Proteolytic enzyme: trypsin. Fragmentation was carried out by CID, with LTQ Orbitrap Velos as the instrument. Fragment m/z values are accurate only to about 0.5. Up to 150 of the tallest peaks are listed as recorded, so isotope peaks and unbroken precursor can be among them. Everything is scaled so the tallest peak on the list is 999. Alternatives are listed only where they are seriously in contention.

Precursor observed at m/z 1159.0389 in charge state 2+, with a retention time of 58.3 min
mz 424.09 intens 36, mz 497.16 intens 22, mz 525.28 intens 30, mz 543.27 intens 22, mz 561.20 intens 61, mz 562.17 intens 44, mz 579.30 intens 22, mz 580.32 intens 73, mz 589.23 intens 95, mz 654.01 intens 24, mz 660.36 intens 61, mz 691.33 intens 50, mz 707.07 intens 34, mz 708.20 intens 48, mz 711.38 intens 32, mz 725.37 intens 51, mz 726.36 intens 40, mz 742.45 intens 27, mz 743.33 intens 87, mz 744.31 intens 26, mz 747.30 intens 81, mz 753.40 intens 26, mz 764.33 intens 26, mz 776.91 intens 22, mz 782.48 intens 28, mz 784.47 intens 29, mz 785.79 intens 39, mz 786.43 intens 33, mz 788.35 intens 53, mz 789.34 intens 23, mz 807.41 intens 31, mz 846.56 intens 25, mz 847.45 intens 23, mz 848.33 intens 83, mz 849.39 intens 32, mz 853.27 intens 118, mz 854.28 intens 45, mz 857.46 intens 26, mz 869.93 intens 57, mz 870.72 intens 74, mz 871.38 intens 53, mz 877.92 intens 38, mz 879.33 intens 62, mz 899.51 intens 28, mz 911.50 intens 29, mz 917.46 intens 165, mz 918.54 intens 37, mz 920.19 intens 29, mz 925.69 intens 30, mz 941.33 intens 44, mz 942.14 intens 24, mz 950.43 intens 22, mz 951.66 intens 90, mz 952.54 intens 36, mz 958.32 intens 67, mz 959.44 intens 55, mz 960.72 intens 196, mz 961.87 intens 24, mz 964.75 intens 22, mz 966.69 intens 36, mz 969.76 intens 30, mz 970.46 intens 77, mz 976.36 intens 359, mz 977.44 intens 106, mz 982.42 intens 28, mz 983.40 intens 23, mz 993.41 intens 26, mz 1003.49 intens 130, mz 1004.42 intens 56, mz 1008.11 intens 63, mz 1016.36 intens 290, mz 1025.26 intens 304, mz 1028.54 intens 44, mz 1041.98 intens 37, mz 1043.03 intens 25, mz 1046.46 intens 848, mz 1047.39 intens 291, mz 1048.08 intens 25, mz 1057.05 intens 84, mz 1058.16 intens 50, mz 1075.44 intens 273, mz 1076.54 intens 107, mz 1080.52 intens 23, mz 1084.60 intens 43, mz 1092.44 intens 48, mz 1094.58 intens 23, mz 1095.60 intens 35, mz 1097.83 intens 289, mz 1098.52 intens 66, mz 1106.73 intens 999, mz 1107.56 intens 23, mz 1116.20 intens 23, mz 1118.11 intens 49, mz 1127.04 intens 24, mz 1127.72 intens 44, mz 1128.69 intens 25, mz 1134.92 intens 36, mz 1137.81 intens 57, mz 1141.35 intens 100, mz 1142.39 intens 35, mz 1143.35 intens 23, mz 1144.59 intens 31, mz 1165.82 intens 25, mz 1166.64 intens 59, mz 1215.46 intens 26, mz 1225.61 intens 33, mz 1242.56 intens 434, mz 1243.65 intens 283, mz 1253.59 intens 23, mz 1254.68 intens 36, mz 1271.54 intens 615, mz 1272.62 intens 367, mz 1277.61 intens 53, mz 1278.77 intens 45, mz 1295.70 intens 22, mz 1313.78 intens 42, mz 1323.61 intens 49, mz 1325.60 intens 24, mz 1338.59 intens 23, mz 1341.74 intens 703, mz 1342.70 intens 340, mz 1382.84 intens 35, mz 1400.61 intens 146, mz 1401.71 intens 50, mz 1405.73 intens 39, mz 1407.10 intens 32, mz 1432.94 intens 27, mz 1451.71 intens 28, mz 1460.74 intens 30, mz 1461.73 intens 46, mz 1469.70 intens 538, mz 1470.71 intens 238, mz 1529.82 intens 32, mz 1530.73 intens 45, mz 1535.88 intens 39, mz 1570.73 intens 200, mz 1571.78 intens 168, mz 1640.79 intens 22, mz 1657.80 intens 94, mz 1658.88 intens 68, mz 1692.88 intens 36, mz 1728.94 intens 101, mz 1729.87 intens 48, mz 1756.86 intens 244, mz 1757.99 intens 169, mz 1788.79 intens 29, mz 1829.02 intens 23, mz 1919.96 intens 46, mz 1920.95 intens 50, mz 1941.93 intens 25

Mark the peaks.
589.23 [b5], 660.36 [b6], 747.30 [y5], 788.35 [b7], 789.34 [b7 iso1], 848.33 [y6], 849.39 [y6 iso1], 917.46 [b8], 918.54 [b8 iso1], 958.32 [y7-H2O], 960.72 [b16(2+)], 976.36 [y7], 977.44 [y7 iso1], 1025.26 [b17(2+)], 1028.54 [b9-H2O], 1046.46 [b9], 1047.39 [b9 iso1], 1075.44 [y8], 1076.54 [y8 iso1], 1106.73 [b18(2+)], 1225.61 [b11-NH3], 1242.56 [b11], 1243.65 [b11 iso1], 1253.59 [y10-H2O], 1271.54 [y10], 1272.62 [y10 iso1], 1323.61 [b12-H2O], 1341.74 [b12], 1342.70 [b12 iso1], 1400.61 [y11], 1401.71 [y11 iso1], 1451.71 [b13-H2O], 1469.70 [b13], 1470.71 [b13 iso1], 1570.73 [b14], 1571.78 [b14 iso1], 1657.80 [y13], 1658.88 [y13 iso1], 1756.86 [b15], 1757.99 [b15 iso1], 1919.96 [b16], 1920.95 [b16 iso1], 1941.93 [y16]

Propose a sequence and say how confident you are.
M[Oxidation]VENVAKEEPVVQTWYEYS [near certain]

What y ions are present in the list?
y5, y6, y7, y8, y10, y11, y13 and y16.